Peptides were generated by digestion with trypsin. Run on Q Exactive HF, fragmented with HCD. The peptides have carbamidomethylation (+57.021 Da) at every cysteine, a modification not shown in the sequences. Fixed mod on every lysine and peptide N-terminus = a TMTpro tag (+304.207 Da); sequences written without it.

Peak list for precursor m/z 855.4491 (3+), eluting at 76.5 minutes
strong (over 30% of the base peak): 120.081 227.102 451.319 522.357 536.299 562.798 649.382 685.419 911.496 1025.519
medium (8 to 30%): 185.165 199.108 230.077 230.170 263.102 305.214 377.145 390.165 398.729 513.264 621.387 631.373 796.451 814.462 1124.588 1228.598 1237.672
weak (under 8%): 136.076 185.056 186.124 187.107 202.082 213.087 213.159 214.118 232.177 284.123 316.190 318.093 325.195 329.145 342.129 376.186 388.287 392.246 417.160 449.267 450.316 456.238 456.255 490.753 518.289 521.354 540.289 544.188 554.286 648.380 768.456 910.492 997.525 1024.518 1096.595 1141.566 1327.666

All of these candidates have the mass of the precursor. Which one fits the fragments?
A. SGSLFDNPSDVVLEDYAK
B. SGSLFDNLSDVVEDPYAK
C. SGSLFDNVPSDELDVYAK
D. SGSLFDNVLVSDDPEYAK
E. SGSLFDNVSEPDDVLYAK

SGSLFDNVLVSDDPEYAK (D). Ion types: b and y; matched: 10 for A, 10 for B, 11 for C, 16 for D and 11 for E.

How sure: secure, 99%
Annotation:
649.382	b4
451.319	y1
120.081	immonium F
522.357	y2
1025.519	b7
685.419	y3
227.102	int PE
536.299	b3
796.451	b5
263.102	int FD
1124.588	b8
199.108	int PE-CO
377.145	int FDN
398.729	y4-H2O 2+
230.077	int DN
814.462	y4
305.214	whole tag
185.165	int VL-CO
390.165	int PEY
631.373	b4-H2O
1228.598	y8
1237.672	b9
621.387	a4
213.159	int VL
392.246	b1
318.093	int SDD
518.289	b3-H2O
456.255	y5 2+
342.129	int DPE
1096.595	a8
186.124	int NV-CO
449.267	b2
136.076	immonium Y
187.107	int VS
376.186	int LFD
417.160	int VSDD
997.525	a7
202.082	int DN-CO
213.087	int DP
329.145	int DNV
768.456	a5
1141.566	y7
214.118	int NV
1327.666	y9